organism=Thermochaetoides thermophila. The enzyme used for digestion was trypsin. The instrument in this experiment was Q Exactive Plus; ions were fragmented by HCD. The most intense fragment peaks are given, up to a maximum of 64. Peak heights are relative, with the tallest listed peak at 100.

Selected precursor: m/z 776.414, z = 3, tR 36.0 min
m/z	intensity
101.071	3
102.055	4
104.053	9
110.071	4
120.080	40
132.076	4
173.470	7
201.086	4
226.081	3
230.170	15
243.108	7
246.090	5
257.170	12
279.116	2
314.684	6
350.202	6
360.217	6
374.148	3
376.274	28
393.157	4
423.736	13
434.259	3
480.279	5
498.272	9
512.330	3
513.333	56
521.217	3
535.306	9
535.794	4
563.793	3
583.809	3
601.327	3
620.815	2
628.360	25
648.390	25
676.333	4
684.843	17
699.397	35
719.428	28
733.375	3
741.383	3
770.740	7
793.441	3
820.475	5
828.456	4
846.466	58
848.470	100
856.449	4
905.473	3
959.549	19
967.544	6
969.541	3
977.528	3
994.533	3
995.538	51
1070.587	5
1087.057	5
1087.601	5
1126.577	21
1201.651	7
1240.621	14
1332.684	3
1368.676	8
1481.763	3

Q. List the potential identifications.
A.
* [+229.1629]-GFTLAEFMNQLFAN[+0.9840]HK[+229.1629] | secure, 99%

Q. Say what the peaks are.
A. imm Q at 101.071; imm E at 102.055; imm M at 104.053; imm H at 110.071; imm F at 120.080; int AE at 201.086; whole tag at 230.170; int NQ at 243.108; int MN at 246.090; y2++ at 257.170; int FM at 279.116; y3++ at 314.684; y4++ at 350.202; int MNQ at 374.148; y1 at 376.274; int FMN at 393.157; y5++ at 423.736; b2 at 434.259; y6++ at 480.279; y2 at 513.333; int FMNQ at 521.217; b3 at 535.306; y7-NH3++ at 535.794; y8++ at 601.327; y3 at 628.360; b4 at 648.390; y4 at 699.397; b5 at 719.428; precursor-NH3+++ at 770.740; a6 at 820.475; y5 at 846.466; b6 at 848.470; y6 at 959.549; a7 at 967.544; b7-H2O at 977.528; b7 at 995.538; y7-NH3 at 1070.587; y7 at 1087.601; b8 at 1126.577; y8 at 1201.651; b9 at 1240.621; y9 at 1332.684; b10 at 1368.676; b11 at 1481.763